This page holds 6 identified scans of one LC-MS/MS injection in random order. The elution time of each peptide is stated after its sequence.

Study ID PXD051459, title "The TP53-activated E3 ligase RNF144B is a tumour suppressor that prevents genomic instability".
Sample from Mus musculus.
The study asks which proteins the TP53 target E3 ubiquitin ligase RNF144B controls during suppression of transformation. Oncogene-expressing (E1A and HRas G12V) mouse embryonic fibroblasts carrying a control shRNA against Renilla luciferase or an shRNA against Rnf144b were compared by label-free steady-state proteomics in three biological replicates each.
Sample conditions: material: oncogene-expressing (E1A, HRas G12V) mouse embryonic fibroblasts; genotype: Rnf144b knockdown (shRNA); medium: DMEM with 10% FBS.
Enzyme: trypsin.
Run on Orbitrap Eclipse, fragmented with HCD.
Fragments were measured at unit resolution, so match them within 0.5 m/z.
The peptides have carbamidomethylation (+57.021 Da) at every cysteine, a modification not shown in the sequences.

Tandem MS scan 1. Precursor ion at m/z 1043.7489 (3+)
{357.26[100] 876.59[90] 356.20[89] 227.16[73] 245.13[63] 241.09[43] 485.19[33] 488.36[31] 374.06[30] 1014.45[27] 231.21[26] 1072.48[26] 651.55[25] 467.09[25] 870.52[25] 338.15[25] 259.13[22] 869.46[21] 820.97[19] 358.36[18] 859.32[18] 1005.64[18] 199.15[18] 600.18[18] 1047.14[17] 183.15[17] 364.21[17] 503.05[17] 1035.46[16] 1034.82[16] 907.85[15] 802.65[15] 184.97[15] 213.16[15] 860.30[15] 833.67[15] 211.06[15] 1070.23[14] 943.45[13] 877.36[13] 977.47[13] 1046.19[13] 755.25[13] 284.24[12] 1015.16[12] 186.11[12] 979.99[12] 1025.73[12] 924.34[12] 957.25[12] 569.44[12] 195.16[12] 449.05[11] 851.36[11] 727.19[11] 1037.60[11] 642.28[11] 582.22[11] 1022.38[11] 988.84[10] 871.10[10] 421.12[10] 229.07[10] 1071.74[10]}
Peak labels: y3 +PIK (357.26); y4 +M (488.36); y4^2+ (245.13); y5 +Y (651.55); y7 +AE (851.36); y13^2+ (755.25); y14^2+ +M (820.97); b2 +EE (259.13); b3 +D (374.06); b4 +E (503.05); b5 +P (600.18); b15^2+ (907.85); b16^2+ +A (943.45); b2-18 (241.09); b3-18 (356.20); b4-18 (485.19); b5-18 (582.22); y22^3+ or y15-18^2+ (876.59); y8 or y17^2+ (1014.45); y3 isotope (358.36)
Likeliest peptide: EEDEPEEEDEEEMGHAETYAEYMPIK
Est. probability: 99%
RT: 76.3 min

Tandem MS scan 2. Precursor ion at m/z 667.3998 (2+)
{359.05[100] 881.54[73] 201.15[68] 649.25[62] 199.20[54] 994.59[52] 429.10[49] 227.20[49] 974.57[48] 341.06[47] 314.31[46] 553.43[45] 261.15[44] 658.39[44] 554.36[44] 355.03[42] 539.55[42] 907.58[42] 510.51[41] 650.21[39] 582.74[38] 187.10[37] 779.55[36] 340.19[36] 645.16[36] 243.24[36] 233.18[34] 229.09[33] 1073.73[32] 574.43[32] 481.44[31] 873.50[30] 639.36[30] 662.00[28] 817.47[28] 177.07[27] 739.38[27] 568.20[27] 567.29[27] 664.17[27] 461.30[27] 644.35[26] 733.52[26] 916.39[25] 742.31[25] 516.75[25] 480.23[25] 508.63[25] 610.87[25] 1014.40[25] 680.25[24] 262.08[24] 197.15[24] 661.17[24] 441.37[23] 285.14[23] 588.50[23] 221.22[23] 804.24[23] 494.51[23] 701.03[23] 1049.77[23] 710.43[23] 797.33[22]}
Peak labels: y3 +LAR (359.05); y5 +AH (567.29); y6 +L (680.25); y7 +V (779.55); y8 +Q (907.58); y11^2+ +EAL (610.87); b2 +LE (243.24); b3 +A (314.31); prec-18^2+ (658.39)
Likeliest peptide: LEALQVLAHLAR
Est. probability: 98%
RT: 78.6 min

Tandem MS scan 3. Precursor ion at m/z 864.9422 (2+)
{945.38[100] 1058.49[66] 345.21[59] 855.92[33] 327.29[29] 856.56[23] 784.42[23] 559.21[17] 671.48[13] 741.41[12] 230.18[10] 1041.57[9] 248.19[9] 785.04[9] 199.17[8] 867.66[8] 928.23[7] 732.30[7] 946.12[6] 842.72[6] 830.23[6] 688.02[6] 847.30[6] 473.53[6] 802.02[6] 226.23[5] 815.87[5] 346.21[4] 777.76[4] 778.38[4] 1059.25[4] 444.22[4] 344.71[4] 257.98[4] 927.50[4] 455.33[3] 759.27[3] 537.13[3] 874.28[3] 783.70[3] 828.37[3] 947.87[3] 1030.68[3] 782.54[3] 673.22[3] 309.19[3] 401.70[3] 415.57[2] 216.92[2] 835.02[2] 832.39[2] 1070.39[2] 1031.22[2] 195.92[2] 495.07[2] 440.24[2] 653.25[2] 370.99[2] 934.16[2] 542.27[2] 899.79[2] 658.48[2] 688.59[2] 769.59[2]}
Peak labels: y2 +TK (248.19); y3 +P (345.21); y6 +PTK (671.48); y7 +L (784.42); y10 +AAD (1041.57); b4 (444.22); b5 +D (559.21); b7 +EA (759.27); b8 +A (830.23); b9 +D (945.38); b10 +L (1058.49); y2-18 (230.18); y3-18 (327.29); y4-18 (455.33); b2-18 (226.23); b5-17 (542.27); b7-18 or b14^2+ (741.41); prec-18^2+ (855.92)
Likeliest peptide: RSAEDEAADLPTKPTK
Est. probability: 99%
RT: 21.8 min

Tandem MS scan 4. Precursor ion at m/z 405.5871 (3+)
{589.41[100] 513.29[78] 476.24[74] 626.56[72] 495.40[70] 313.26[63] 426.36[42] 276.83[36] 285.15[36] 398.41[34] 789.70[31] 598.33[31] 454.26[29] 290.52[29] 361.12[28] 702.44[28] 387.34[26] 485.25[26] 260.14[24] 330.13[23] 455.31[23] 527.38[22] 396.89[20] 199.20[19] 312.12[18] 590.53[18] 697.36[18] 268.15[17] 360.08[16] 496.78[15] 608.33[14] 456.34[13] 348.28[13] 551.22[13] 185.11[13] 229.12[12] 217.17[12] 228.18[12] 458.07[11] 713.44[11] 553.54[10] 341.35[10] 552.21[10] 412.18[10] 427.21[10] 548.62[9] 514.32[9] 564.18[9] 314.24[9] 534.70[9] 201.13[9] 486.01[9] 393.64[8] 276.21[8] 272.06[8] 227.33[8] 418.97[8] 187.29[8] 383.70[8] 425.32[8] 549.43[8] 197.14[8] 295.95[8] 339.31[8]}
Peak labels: y2 +LK (260.14); y4 +DT (476.24); y5 +I (589.41); y6 +L (702.44); y7 +S (789.70); b3 +RGV (313.26); b4 +L (426.36); b5 +S (513.29); b6 +L (626.56); b2-17 (197.14); b8-18^2+ (418.97); a3 (285.15); y3 or b7-18^2+ (361.12); b4 isotope (427.21); b5 isotope (514.32); y5 isotope (590.53)
Likeliest peptide: RGVLSLIDTLK
Est. probability: 99%
RT: 68.0 min

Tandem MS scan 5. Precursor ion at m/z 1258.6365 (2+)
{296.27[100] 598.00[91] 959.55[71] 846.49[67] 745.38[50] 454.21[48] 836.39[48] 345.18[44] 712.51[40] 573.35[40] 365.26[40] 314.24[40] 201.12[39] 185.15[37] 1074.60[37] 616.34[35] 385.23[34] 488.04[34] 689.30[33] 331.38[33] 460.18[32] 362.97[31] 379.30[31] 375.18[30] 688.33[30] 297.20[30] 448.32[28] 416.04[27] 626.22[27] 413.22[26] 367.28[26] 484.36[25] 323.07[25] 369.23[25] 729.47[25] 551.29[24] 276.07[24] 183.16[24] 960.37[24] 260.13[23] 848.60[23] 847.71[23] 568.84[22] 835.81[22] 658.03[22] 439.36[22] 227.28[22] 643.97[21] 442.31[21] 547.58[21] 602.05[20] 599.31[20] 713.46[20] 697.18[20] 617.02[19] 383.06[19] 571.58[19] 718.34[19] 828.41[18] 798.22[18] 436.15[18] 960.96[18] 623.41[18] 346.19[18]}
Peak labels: y2 +LK (260.13); y3 +A (331.38); y4 +E (460.18); y7 +GDL (745.38); y8 +T (846.49); y9 +L (959.55); y10 +D (1074.60); b2 +LS (201.12); b3 +L (314.24); b4 +V (413.22); y4-18 (442.31); b2-18 (183.16); b3-18 (296.27); y5 or b5 (573.35); b6 or y6 (688.33); b8-18 or y8-18 (828.41); y9 isotope (960.37)
Likeliest peptide: LSLVCDSAPGPITMDLTGDLEALK
Est. probability: 99%
RT: 94.0 min

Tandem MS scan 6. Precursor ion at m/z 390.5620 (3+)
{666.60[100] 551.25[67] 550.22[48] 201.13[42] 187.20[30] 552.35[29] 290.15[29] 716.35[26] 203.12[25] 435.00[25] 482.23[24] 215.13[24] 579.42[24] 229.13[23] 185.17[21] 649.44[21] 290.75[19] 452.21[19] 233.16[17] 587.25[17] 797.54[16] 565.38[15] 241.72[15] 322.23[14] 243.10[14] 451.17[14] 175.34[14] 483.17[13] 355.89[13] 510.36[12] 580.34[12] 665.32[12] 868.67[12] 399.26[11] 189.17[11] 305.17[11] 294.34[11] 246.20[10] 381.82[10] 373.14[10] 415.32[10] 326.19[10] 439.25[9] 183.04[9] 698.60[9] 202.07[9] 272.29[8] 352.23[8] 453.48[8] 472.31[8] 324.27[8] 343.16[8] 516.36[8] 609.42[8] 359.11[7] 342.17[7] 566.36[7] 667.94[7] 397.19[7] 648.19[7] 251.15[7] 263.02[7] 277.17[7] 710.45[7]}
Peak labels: y2 +VK (246.20); y3 +I (359.11); y4 +L (472.31); y5 +H (609.42); y5^2+ (305.17); y6 +T (710.45); y6^2+ (355.89); y7 +S (797.54); y7^2+ (399.26); y8 +A (868.67); y8^2+ (435.00); b2 +GM (189.17); b4 +LA (373.14); b4^2+ (187.20); y2-17 (229.13); y3-17 (342.17); b6-18^2+ (272.29); b8-18^2+ (397.19)
Likeliest peptide: GMLASTHLIVK
Est. probability: 99%
RT: 41.3 min